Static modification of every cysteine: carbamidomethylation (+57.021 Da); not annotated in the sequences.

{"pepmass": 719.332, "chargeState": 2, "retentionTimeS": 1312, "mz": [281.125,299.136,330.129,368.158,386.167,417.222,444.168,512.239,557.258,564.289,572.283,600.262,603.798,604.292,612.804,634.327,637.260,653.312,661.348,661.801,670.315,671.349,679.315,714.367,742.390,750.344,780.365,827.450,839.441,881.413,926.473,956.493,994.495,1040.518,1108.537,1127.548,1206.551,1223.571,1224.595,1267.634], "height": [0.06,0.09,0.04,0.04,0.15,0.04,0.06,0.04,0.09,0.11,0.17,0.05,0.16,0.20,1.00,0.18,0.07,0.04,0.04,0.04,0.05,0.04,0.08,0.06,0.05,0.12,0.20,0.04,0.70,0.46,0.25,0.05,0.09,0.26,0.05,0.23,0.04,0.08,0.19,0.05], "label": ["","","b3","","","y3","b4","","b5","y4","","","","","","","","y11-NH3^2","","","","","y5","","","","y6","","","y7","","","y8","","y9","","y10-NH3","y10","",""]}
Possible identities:
- DVDNLTTDFNQR | almost certain
Mods: none
Calculated monoisotopic mass: 1436.6532 Da
Bonds covered: 8 of 11
Source protein: Sigma-54 dependent DNA-binding response regulator Nla19 (nla19, Q1DDD5)
Residues whose order the peaks leave open: D1-V2, N10-R12
Probably co-isolated: VDPSNSPAVSFYR [z=2] - y4 572.283, b6 600.262, y5 671.349, y6 742.390, y7 839.441, y8 926.473, y9 1040.518, y10 1127.548, y11 1224.595

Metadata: The material is from Myxococcus xanthus DK 1622. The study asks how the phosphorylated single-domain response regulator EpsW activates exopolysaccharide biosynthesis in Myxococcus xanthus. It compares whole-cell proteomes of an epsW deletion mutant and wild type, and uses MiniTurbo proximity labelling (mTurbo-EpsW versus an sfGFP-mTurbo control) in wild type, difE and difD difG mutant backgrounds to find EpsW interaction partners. The sample: strain: DK1622 background; material: cells. Digestion of the proteins employed trypsin. Fragmentation by HCD; spectra measured on Orbitrap Exploris 480.